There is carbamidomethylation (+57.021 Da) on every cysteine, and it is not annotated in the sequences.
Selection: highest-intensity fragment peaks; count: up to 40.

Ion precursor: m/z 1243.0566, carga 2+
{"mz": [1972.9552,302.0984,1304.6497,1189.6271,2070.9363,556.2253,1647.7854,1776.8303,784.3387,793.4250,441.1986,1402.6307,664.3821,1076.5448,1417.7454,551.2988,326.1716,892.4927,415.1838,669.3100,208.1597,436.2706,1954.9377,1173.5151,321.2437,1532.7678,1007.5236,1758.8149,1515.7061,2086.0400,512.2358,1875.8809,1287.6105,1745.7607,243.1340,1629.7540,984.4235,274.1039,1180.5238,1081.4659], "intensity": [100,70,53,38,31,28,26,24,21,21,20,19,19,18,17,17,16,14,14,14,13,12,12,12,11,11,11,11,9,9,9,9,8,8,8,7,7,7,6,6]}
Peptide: DGELPVEDDIDLS[Phospho]DVELDDLGK[Label:2H(4)]
Confidence: 99%
Chemical formula: C101H158[2H]4N23O47P
Intensity explained: 88%
Backbone bonds with an ion: 15 of 21
Protein: Protein disulfide-isomerase A6 (PDIA6, Q15084)
Location: 416-437
Measured neutral mass: 2484.099 Da
Interpreted peaks:
y18-H3PO4: 1972.9552
b3: 302.0984
y12-H3PO4: 1304.6497
y11-H3PO4: 1189.6271
y18: 2070.9363
internal PVEDD: 556.2253
y15-H3PO4: 1647.7854
y16-H3PO4: 1776.8303
y7: 793.4250
internal PVED: 441.1986
y12: 1402.6307
y6: 664.3821
y10-H3PO4: 1076.5448
y13-H3PO4: 1417.7454
y5: 551.2988
internal PVE: 326.1716
y8: 892.4927
b4: 415.1838
internal PVEDDI: 669.3100
y2: 208.1597
y4: 436.2706
y3: 321.2437
y14-H3PO4: 1532.7678
y9: 1007.5236
y13: 1515.7061
y19-H3PO4: 2086.0400
b5: 512.2358
y11: 1287.6105
y15: 1745.7607
internal EL: 243.1340
a3: 274.1039

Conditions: Species of origin: Homo sapiens. Digestion was done with trypsin. Measurements were performed with Q Exactive HF-X as the instrument. The software merged each recognised isotope cluster into one peak at charge 1.